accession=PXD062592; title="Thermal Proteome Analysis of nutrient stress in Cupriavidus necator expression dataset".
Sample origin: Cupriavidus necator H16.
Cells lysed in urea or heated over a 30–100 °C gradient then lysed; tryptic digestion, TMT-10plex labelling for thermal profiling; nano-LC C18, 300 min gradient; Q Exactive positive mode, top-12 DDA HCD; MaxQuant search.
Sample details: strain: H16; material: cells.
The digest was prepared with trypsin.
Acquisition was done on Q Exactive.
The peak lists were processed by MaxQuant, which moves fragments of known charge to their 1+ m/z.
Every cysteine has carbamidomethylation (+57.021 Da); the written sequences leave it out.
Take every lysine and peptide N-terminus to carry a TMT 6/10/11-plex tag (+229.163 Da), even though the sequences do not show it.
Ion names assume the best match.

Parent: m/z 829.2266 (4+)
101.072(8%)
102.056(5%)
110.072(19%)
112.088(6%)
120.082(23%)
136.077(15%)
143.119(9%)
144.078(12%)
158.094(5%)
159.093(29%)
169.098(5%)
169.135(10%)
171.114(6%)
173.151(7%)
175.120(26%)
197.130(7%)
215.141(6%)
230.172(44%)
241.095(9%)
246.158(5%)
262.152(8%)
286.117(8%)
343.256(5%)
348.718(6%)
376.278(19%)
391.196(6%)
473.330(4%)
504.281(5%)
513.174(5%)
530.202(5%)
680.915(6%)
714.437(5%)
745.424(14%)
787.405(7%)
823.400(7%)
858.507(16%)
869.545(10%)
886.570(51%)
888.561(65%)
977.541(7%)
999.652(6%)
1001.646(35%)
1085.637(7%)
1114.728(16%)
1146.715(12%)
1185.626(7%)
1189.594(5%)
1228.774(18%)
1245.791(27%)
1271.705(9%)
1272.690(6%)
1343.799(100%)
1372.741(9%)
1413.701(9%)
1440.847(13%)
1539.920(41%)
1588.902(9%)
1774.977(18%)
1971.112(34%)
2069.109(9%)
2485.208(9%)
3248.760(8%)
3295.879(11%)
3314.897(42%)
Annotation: 175.120 = y1 +R, 886.570 = y6, 999.652 = y7 +L, 1146.715 = y8 +F, 1245.791 = y9 +V, 680.915 = y10 2+ +D, 1588.902 = y12 +NN, 1774.977 = y13 +W, 1971.112 = y15 +PV, 888.561 = b4, 1001.646 = b5 +L, 1114.728 = b6 +I, 1228.774 = b7 +N, 1343.799 = b8 +D, 1440.847 = b9 +P, 1539.920 = b10 +V, 977.541 = b13 2+ +WNN, 2069.109 = b14 +D, 158.094 = y1-NH3, 869.545 = y6-NH3, 169.135 = int(PV-CO), 197.130 = int(PV), 530.202 = int(WNND), 112.088 = imm(R-NH3), 120.082 = imm(F), 159.093 = imm(W), 230.172 = cleaved tag
Sequence: SVKDLINDPVWNNDVFLPTVGKR, secure
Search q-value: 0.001 | Taxon: Cupriavidus necator | Observed mass: 3312.877 Da | Stretches of unproven order: S1-D4, P18-K22